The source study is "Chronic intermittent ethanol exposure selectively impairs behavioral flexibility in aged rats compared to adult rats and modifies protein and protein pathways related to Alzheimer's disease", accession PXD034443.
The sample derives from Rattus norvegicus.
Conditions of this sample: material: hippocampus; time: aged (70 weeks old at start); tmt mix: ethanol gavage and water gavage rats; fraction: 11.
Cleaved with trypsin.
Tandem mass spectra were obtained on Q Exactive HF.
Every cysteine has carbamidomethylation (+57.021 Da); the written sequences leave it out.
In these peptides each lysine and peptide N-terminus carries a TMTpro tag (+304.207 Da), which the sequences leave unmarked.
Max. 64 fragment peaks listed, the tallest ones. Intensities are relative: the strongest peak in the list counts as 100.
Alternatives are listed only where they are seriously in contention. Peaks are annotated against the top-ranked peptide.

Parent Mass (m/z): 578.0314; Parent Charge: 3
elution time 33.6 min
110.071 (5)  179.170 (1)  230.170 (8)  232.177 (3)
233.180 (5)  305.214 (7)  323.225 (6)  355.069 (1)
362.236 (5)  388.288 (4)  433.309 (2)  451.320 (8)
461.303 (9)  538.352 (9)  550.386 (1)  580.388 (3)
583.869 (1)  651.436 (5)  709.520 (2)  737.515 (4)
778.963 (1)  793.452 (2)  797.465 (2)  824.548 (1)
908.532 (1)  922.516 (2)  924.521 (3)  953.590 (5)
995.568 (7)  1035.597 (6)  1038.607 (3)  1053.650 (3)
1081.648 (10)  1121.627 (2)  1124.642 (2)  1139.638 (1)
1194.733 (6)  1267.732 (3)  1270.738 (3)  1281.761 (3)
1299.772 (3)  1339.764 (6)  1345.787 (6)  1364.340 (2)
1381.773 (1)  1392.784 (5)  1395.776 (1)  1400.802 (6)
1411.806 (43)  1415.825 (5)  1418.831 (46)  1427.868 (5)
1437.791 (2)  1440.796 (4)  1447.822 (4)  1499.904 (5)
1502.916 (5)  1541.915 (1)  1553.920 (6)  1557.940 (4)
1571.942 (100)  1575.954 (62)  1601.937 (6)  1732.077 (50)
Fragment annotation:
y1 +K: 451.320
y2 +S: 538.352
y3 +L: 651.436
y5 +EQ: 908.532
y6 +S: 995.568
b1 +K: 737.515
b2 +S: 824.548
b3 +E: 953.590
b4 +Q: 1081.648
b5 +L: 1194.733
b6 +S: 1281.761
y1-H2O: 433.309
a1: 709.520
a4: 1053.650
precursor: 1732.077
intact tag: 305.214
Peptide: KSEQLSK
Reliability: highly likely
Formula: C58[13C]21H137N13[15N]6O22
Monoisotopic mass: 1731.0712 Da
Intensity explained: 23%
Cleavages seen: 6 of 6
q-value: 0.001
Protein match: DmX-like protein 1 (Dmxl1, A0A8I5ZU67)
Species: Rattus norvegicus